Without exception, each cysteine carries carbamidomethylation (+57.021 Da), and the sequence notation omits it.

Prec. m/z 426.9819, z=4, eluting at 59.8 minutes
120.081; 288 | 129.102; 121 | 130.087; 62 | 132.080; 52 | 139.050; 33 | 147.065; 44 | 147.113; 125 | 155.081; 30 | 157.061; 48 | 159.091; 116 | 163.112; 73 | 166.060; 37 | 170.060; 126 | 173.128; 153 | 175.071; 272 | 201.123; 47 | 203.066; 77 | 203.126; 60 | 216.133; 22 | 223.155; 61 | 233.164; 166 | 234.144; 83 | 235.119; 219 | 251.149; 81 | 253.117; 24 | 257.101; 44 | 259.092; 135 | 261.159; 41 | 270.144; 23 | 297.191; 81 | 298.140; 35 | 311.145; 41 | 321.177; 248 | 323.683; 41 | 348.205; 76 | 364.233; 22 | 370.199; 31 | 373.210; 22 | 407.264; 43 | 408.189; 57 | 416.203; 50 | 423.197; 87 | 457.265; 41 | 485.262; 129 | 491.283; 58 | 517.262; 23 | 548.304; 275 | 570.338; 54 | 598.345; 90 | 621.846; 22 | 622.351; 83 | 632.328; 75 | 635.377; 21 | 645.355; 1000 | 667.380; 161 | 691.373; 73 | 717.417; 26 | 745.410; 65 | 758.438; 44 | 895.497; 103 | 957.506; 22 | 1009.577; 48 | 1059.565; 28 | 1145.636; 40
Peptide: DSIFPHIHLPGGISSK
Match confidence: high
Mods: none; Monoisotopic mass: 1703.8995 Da; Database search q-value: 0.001; Source protein: DNA ligase (SMACR_00082, A0A8S8ZKB7); Species: Sordaria macrospora; Observed mass: 1703.898 Da; Cleavage: one end was not made by the enzyme; Order not shown by the fragments: D1-S2, I3-F4, H6-I7, G12-I13
Assignments: 645.355 is y7, 120.081 is imm. F, 548.304 is y6, 175.071 is a2, 321.177 is y3, 235.119 is int(PH), 233.164 is int(IF-CO), 173.128 is int(SI-CO), 485.262 is int(PHIH), 147.113 is y1, 129.102 is y1-H2O, 895.497 is y9, 598.345 is int(PHIHL), 234.144 is y2, 251.149 is int(HI), 203.066 is b2, 130.087 is y1-NH3, 223.155 is int(HI-CO), 491.283 is y5, 201.123 is int(SI), 758.438 is y8, 261.159 is int(IF), 1145.636 is y11, 298.140 is b3-H2O, 155.081 is int(PG), 216.133 is y2-H2O, 364.233 is int(IHL), 621.846 is y12^2

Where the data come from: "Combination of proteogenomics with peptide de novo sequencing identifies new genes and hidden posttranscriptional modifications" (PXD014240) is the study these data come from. The sample was sourced from Sordaria macrospora. Recorded for this sample: strain: R19027 (wild type); genotype: wild type; genome: PRJNA391581; material: mycelium; time: 7 days; medium: BMM liquid medium; method: trypsin digestion, pH 8. Protease used: trypsin.